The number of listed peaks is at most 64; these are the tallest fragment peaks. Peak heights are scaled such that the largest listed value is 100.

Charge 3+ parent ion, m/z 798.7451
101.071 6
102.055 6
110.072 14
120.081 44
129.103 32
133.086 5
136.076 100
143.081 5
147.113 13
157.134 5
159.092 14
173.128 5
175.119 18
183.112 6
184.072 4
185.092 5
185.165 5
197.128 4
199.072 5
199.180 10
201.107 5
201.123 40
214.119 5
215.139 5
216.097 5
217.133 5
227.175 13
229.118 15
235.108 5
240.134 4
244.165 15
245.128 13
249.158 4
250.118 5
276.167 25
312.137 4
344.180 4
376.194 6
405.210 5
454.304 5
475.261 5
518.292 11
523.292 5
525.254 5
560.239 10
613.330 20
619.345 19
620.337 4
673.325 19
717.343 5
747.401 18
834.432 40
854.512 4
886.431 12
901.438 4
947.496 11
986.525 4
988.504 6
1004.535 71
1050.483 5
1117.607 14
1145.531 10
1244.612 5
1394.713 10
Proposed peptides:
- DLPMTTELVNYLGLSQTLETR (high, 99%)
Modified residues: none | Explained intensity: 57% | Cleavages seen: 12 of 20 | Observed mass: 2393.213 Da
Fragment ions: Q immonium = 101.071, E immonium = 102.055, Y immonium = 136.076, y1 = 175.119, int. TL-18 = 197.128, a2 = 201.123, int. VN = 214.119, int. TL = 215.139, int. SQ = 216.097, b2 = 229.118, y2 = 276.167, int. TEL = 344.180, y3 = 405.210, y4 = 518.292, int. PMTTE = 560.239, y5 = 619.345, int. PMTTEL = 673.325, y6 = 747.401, y7 = 834.432, b8 = 901.438, y9-18 = 986.525, y9 = 1004.535, y10 = 1117.607, y12 = 1394.713

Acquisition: In terms of species, the sample is from Drosophila melanogaster. Digested with trypsin. MS/MS on Q Exactive, fragmentation by HCD.